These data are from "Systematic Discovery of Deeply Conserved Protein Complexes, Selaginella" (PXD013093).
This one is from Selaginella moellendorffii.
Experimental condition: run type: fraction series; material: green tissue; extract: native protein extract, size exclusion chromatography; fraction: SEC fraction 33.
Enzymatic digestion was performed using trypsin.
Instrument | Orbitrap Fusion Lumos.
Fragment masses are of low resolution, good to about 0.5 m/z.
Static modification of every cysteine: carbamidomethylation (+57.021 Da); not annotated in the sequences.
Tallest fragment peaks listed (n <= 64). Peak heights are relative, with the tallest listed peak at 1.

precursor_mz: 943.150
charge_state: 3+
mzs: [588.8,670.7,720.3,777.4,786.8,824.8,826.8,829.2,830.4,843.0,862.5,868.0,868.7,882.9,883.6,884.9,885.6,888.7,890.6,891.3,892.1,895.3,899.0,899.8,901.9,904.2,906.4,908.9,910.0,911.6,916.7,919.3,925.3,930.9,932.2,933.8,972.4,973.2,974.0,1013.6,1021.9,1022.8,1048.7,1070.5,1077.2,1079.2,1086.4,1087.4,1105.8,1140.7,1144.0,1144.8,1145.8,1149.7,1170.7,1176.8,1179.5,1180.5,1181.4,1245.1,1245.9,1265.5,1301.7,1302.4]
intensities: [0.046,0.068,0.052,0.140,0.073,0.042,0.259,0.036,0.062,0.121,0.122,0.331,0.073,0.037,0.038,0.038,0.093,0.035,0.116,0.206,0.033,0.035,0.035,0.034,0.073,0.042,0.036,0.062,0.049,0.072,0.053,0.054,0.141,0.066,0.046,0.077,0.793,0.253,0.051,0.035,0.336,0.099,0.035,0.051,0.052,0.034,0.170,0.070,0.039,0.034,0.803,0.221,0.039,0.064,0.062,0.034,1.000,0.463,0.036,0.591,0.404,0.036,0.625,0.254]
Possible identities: {"LLLMADEVYQVNVYQDERPFVSAK": "very high"}
Mods: none
Intensity explained: 43%
Bonds covered: 8 of 23
Taxon: Selaginella moellendorffii
Precursor neutral mass: 2826.428 Da
Order taken from the database: L3-M4, Y9-V11, N12-D16, E17-K24
Fragment matches: y8 = 933.8, y13^2 = 777.4, y16^2 = 972.4, y17^2 = 1021.9, y18^2 = 1086.4, y19^2 = 1144.0, y20^2 = 1179.5, y22^3 = 868.0, b8 = 885.6, y14^2 or b14^2 = 826.8, y15^2 or b15^2 = 890.6